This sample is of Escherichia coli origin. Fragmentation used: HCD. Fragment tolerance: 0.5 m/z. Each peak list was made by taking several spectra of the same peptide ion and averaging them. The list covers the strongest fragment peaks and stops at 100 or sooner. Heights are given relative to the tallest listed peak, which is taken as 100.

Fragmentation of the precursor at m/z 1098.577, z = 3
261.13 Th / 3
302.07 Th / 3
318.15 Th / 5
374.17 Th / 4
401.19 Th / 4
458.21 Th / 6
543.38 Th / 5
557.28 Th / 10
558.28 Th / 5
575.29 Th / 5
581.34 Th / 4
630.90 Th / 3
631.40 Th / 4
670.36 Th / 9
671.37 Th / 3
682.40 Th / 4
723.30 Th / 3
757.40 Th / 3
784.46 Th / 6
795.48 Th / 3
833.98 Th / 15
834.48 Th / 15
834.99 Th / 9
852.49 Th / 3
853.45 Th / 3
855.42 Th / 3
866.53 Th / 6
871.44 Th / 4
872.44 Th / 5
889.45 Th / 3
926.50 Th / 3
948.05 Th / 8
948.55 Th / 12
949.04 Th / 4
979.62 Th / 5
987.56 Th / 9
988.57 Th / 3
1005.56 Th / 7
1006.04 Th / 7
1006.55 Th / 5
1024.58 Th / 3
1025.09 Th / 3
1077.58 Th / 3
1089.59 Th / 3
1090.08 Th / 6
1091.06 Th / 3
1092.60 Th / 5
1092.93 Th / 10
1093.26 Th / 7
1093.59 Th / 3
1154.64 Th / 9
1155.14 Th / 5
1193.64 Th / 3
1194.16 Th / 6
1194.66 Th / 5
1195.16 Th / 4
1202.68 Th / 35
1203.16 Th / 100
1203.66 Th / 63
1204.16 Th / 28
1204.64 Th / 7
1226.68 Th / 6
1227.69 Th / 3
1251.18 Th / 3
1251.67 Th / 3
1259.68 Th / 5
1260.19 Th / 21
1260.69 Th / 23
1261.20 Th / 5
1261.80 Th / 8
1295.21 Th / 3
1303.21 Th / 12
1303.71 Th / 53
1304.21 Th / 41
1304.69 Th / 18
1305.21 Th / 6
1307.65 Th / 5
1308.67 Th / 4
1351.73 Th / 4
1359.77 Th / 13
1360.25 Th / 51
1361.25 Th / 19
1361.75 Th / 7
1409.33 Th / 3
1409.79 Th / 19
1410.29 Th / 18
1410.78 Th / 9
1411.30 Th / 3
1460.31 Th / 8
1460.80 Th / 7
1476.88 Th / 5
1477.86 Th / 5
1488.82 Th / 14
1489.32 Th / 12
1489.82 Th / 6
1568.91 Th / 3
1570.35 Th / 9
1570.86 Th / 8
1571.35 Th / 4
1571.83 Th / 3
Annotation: 682.40 is y6+ | 866.53 is y8+ | 979.62 is y9+ | 1260.69 is y12+ | 1476.88 is y14+ | 1202.68 is y22++ | 1260.19 is y23++ | 1303.71 is y24++ | 1360.25 is y25++ | 1460.31 is y27++ | 1488.82 is y28++ | 1570.35 is y29++ | 318.15 is b3+ | 575.29 is b6+ | 987.56 is b10+ | 557.28 is b6-H2O+ | 670.36 is b7-H2O+ | 757.40 is b8-H2O+ | 872.44 is b9-H2O+ | 1409.79 is y26++ or b27-H2O++ | 558.28 is b6-H2O+ iso1 | 671.37 is b7-H2O+ iso1 | 988.57 is b10+ iso1 | 1477.86 is y14+ iso1
Proposed peptide: GPYGTVLSN[Deamidated]PPYGERLDSEPALIALHSLLGR
Probability: 99%
Calculated monoisotopic mass: 3292.7092 Da; Bond coverage: 13 of 30; Protein match: Ribosomal RNA large subunit methyltransferase K/L (rlmL, P75864); Position in protein: 301-331; Residues whose order the peaks leave open: G1-P2, T5-V6, P11-D17, S18-E19, P20-L22, A24-L25, H26-R31